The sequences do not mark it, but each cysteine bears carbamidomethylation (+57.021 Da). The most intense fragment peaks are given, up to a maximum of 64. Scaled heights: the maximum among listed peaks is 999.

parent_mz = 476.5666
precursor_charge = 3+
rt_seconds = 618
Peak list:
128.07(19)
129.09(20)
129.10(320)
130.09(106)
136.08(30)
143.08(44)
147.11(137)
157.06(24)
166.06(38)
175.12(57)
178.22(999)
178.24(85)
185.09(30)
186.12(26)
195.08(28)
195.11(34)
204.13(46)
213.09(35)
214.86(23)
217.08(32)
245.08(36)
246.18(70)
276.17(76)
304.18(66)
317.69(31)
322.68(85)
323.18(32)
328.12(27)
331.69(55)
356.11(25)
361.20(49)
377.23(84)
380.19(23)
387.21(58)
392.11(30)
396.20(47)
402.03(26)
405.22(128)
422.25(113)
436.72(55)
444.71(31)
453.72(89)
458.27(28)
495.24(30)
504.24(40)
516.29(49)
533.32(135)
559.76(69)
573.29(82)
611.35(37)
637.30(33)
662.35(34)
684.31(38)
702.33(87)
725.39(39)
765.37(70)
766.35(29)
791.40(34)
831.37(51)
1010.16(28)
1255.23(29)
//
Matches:
1. RFTKEEDEM(ox)VK, probability 99%
PTMs: oxidation on M9
Chemical formula: C60H98N16O22S
Precursor error: +1.2 ppm
Bonds covered: 8 of 10
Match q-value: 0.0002
Measured neutral mass: 1426.678 Da
Marked peaks:
- y1-H2O, 129.10
- y1-NH3, 130.09
- y1, 147.11
- y2, 246.18
- b2, 304.18
- b5-H2O 2+, 322.68
- b5-NH3 2+, 323.18
- b5 2+, 331.69
- a3, 377.23
- b3-H2O, 387.21
- int(DEM(ox)), 392.11
- b6 2+, 396.20
- b3, 405.22
- b7-H2O 2+, 444.71
- b7 2+, 453.72
- y4-H2O, 504.24
- b4-NH3, 516.29
- b4, 533.32
- y5-CH4SO, 573.29
- b5, 662.35
- y6-CH4SO, 702.33
- b6, 791.40
- y7-CH4SO, 831.37

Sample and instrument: Sampled organism(s): Arabidopsis thaliana. Sample conditions: strain: Col-0; method: IP-MS, 140 min gradient, Orbitrap. Enzymatic digestion was performed using trypsin. Peptides were fragmented with HCD.